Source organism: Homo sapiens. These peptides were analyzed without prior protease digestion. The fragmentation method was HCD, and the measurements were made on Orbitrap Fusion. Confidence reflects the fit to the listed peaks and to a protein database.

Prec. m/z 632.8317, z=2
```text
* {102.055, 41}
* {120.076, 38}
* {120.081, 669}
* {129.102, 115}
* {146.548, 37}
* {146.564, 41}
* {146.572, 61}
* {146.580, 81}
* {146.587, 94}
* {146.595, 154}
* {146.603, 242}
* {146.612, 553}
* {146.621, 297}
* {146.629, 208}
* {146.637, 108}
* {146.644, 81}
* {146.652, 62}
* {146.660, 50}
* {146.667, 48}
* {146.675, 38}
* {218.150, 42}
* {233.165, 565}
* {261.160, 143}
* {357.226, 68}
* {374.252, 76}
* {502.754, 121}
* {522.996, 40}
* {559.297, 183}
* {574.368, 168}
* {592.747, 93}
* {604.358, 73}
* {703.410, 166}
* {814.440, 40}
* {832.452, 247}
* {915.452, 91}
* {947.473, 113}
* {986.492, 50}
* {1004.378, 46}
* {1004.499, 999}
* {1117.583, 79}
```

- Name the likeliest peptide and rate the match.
  FLGDEETVRKA - confident, 99%

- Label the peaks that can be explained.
  y9 = 1004.499, F immonium = 120.081, a2 = 233.165, y7 = 832.452, y10^2 = 559.297, y5 = 574.368, y6 = 703.410, b2 = 261.160, y9^2 = 502.754, y8 = 947.473, y10 = 1117.583, y3 = 374.252, y3-NH3 = 357.226, y9-H2O = 986.492, y2 = 218.150, E immonium = 102.055, y7-H2O = 814.440

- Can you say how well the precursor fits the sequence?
  The calculated m/z equals 632.8302; accordingly, the error equals +2.3 ppm.

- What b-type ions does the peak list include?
  b2.

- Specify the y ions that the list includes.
  y2, y3, y5, y6, y7, y8, y9 and y10.